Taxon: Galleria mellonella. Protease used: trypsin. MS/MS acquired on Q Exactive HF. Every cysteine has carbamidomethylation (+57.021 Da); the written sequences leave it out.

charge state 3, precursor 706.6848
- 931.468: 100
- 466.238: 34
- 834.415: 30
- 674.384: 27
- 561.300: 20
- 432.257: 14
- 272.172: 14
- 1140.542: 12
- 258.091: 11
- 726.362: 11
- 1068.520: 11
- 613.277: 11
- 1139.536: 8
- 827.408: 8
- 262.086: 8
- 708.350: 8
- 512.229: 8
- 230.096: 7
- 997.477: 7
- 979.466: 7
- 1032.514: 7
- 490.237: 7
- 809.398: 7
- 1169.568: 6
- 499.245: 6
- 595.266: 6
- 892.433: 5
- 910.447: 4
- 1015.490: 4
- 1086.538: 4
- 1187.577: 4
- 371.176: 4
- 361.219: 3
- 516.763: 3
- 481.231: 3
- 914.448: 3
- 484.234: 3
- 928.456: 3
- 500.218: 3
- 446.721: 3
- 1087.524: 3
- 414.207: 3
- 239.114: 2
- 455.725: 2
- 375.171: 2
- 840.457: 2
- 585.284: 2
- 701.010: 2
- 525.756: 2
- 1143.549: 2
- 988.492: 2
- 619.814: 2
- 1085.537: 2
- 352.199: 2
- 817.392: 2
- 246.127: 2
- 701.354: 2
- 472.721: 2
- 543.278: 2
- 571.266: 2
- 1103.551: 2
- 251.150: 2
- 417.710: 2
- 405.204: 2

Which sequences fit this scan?
TCIHTLTTSATPCLEASVR
Assignment confidence: 0.99
Other candidates: none in contention

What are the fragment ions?
PC-CO internal 230.096
HT internal 239.114
IH internal 251.150
PC internal 258.091
b2 262.086
IHT internal 352.199
y3 361.219
PCL internal 371.176
b3 375.171
b7-H2O^2 405.204
b7^2 414.207
y7^2 417.710
y4 432.257
b8-H2O^2 455.725
y8^2 466.238
a4 484.234
b9-H2O^2 499.245
PCLE internal 500.218
b4 512.229
y9^2 516.763
y10-H2O^2 543.278
y5 561.300
b11-H2O^2 585.284
b5-H2O 595.266
b5 613.277
y6 674.384
parent-NH3^3 701.010
b6-H2O 708.350
b6 726.362
b7-H2O 809.398
y7-NH3 817.392
b7 827.408
y7 834.415
b8-H2O 910.447
y8-NH3 914.448
b8 928.456
y8 931.468
b9-H2O 997.477
b9 1015.490
y9 1032.514
b10-H2O 1068.520
y10-H2O 1085.537
y10 1103.551
b11-H2O 1169.568
b11 1187.577